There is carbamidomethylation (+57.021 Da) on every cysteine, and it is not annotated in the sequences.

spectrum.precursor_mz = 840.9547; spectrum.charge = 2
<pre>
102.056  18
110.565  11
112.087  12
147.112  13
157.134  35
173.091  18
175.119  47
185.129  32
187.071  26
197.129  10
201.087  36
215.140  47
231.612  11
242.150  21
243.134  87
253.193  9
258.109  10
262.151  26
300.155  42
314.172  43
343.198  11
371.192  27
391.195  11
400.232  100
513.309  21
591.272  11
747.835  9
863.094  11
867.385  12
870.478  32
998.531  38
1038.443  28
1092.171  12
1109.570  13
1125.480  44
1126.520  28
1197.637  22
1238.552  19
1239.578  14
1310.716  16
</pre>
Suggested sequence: ALGELAQQGSNVLPQR
Chance of being right: 0.99
Monoisotopic mass: 1679.8955 Da | Explained intensity: 51% | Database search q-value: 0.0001 | Protein match: 23S rRNA (uracil(1939)-C(5))-methyltransferase RlmD (rlmD, Q0K956) | Location: 376-391 | Measured neutral mass: 1679.895 Da | Residues the ladder does not order: A1-L2, A6-Q7, G9-V12, P14-Q15
Peak identities:
175.119  y1
400.232  y3
513.309  y4
870.478  y8
998.531  y9
1197.637  y11
1310.716  y12
185.129  b2
242.150  b3
371.192  b4
1109.570  y10-NH3
157.134  a2
343.198  a4
300.155  LGE internal
314.172  ELA internal
102.056  immonium E
112.087  immonium R-NH3

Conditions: Sample: Cupriavidus necator H16. Biotinylated promoter DNA on streptavidin magnetic beads pulled down proteins from French-press lysates. Eluates were separated by SDS-PAGE, then in-gel reduced, alkylated and trypsin-digested, and desalted on C18 StageTips. Analysis used a 50 cm C18 nanoLC column on a Q Exactive HF, DDA top10 HCD. The sample: strain: Re2058/pCB113 (derived from H16); material: promoter pull-down eluate from crude protein extract; medium: mineral salts medium with canola oil and urea; treatment: promoter DNA pull-down. Proteins were subjected to digestion with trypsin. MS/MS acquired on Q Exactive HF. Charge deconvolution was applied to those fragments whose charge was readable.